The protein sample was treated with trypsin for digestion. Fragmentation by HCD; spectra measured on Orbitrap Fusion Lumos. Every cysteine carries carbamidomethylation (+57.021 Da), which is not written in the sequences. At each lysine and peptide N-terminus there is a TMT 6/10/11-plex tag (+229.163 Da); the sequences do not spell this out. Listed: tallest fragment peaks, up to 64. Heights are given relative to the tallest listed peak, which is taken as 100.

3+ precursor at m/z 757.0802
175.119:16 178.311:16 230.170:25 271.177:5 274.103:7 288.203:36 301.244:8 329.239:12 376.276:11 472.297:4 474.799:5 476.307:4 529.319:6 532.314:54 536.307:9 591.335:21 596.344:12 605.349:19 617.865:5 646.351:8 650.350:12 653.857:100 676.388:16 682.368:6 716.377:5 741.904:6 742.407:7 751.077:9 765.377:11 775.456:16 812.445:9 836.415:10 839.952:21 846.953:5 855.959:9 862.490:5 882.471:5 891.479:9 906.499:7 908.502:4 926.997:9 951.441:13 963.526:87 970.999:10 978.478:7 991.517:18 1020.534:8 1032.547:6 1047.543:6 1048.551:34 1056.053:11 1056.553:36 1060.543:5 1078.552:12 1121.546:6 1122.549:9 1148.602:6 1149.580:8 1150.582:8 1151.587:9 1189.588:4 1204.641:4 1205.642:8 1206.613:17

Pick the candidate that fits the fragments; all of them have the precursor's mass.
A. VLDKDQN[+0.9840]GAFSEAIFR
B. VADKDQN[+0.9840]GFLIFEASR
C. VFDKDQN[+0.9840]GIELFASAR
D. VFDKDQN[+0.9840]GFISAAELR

Chosen: D (VFDKDQN[+0.9840]GFISAAELR). Matched b and y ions: 4 for A, 3 for B, 15 for C and 22 for D.

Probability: 0.99
Peak assignments: y1 (175.119), y2 (288.203), y6 (646.351), y8 (906.499), y9 (963.526), y10 (1078.552), y11 (1206.613), y13(2+) (839.952), y15(2+) (970.999), b1 (329.239), b2 (476.307), b3 (591.335), b4(2+) (474.799), b5(2+) (532.314), b6(2+) (596.344), b7(2+) (653.857), b8(2+) (682.368), b10(2+) (812.445), b11(2+) (855.959), b12(2+) (891.479), b13(2+) (926.997), b14(2+) (991.517), y2-NH3 (271.177), y7-NH3 (742.407), y10-H2O (1060.543), y11-NH3 (1189.588), b11-H2O(2+) (846.953), b12-H2O(2+) (882.471), a1 (301.244), precursor-H2O(3+) (751.077), internal-DKDQ (716.377), intact tag (230.170)